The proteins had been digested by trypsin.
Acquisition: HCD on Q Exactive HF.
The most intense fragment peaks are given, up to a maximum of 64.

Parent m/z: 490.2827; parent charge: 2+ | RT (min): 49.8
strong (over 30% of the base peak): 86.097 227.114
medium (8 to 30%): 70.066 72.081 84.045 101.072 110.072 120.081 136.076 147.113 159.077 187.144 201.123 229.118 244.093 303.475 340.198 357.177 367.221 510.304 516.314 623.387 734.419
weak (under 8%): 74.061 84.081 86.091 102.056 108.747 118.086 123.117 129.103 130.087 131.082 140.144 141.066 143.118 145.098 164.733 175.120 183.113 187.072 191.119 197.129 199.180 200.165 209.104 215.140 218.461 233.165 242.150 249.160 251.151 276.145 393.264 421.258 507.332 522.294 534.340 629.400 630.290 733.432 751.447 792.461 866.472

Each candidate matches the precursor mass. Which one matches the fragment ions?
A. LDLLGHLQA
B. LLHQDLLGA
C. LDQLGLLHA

Best fit: C
Matched b and y ions: 3 for A, 1 for B and 8 for C.

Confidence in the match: 99%
Matched peaks:
imm L/I	86.097
y2	227.114
y5	510.304
imm Q	101.072
imm H	110.072
b3	357.177
a2	201.123
b2	229.118
y3	340.198
imm Q-17	84.045
y6	623.387
y7-17	734.419
DQ internal	244.093
y8	866.472
GLLH internal	421.258
y7	751.447
LH internal	251.151
y2-18	209.104
QL internal	242.150